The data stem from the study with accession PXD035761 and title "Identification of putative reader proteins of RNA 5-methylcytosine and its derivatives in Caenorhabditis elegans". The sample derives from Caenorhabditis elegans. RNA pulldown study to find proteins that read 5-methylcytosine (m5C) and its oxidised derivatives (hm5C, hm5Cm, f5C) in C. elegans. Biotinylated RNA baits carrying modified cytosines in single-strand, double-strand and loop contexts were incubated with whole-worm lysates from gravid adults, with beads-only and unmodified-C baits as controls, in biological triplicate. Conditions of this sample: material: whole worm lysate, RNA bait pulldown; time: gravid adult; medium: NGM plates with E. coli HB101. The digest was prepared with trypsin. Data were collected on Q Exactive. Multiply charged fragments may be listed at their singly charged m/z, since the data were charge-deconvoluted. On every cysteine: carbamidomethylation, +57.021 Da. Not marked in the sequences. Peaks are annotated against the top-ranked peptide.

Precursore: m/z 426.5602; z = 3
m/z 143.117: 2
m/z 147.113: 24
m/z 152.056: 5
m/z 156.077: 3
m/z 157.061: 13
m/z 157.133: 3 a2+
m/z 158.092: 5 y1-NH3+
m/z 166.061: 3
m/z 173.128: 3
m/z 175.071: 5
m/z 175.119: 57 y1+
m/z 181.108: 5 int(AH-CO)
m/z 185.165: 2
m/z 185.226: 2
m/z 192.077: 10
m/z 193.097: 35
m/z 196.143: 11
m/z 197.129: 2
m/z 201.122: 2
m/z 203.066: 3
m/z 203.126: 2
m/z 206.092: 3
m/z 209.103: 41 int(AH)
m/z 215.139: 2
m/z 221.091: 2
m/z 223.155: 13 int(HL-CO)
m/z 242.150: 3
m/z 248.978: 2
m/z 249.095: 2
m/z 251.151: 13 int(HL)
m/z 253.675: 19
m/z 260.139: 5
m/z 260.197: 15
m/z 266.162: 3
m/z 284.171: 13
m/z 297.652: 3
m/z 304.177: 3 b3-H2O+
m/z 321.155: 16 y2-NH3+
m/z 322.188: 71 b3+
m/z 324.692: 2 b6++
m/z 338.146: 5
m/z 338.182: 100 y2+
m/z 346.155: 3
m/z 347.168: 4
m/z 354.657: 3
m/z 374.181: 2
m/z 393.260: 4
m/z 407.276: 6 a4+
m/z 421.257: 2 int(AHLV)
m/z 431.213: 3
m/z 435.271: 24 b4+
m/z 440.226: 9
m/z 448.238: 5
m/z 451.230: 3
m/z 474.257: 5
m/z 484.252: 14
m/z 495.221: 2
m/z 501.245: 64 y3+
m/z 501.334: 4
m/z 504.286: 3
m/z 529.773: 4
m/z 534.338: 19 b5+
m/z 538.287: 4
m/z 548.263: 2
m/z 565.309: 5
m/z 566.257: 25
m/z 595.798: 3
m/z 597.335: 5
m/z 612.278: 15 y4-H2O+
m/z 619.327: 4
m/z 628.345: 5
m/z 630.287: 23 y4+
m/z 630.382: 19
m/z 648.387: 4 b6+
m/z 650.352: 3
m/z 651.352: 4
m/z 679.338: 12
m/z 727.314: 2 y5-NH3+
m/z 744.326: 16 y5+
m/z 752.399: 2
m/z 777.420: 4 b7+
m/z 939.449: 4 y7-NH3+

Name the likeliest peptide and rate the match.
  LAHLVNEYYR - confident, 99%

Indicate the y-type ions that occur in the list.
y1, y2, y3, y4 and y5.

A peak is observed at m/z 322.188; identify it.
m/z 322.188 is assigned as b3+, that is, the first 3 residues (LAH), charge 1+.

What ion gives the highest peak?
m/z 338.182 is identified as y2+, representing the last 2 residues (YR), charge 1+.

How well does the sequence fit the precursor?
The error is +1.8 ppm relative to the theoretical m/z of 426.5594.